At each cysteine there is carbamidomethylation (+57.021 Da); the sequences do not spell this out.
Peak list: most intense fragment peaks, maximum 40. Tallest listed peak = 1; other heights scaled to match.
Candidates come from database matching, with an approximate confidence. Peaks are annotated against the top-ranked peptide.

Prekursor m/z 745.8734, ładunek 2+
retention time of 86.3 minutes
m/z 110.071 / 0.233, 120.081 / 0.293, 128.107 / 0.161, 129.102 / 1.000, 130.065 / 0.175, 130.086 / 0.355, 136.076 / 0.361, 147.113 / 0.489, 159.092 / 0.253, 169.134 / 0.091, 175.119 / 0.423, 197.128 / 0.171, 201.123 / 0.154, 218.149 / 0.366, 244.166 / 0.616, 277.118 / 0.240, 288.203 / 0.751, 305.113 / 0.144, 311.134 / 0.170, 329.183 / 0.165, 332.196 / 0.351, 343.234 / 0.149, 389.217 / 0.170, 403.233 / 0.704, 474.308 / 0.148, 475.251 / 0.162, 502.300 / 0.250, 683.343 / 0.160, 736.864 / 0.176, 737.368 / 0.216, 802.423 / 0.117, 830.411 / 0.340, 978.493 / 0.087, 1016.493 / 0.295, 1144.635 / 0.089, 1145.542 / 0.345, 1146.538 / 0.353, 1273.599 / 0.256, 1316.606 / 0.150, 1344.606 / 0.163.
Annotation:
| m/z | ion |
|---|---|
| 147.113 | y1+ |
| 218.149 | y2+ |
| 475.251 | y4+ |
| 683.343 | b5+ |
| 830.411 | b6+ |
| 1016.493 | b7+ |
| 1145.542 | b8+ |
| 1273.599 | b9+ |
| 129.102 | y1-H2O+ |
| 130.086 | y1-NH3+ |
| 201.123 | y2-NH3+ |
| 329.183 | y3-NH3+ |
| 128.107 | a1+ |
| 802.423 | a6+ |
| 736.864 | prec-H2O++ |
| 737.368 | prec-NH3++ |
| 120.081 | F immonium |
| 159.092 | W immonium |
| 1146.538 | b8+ isotope |
Sequence: [+42.0106]-INREQFWEQAK
Reliability: leaning, 65%
Next best: anything else - doubtful, 35%
Precursor neutral mass: 1489.732 Da

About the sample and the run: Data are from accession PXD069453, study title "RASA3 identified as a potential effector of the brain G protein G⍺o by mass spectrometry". Derived from Mus musculus. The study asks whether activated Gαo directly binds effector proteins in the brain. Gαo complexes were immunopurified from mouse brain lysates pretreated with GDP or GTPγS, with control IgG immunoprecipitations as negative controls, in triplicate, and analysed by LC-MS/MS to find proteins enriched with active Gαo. Recorded for this sample: material: whole brain lysate immunoprecipitate; treatment: control IgG IP; extract: gel plug in-gel tryptic digest. Digestion protease: trypsin. Instrument and fragmentation method: Q Exactive Plus, HCD.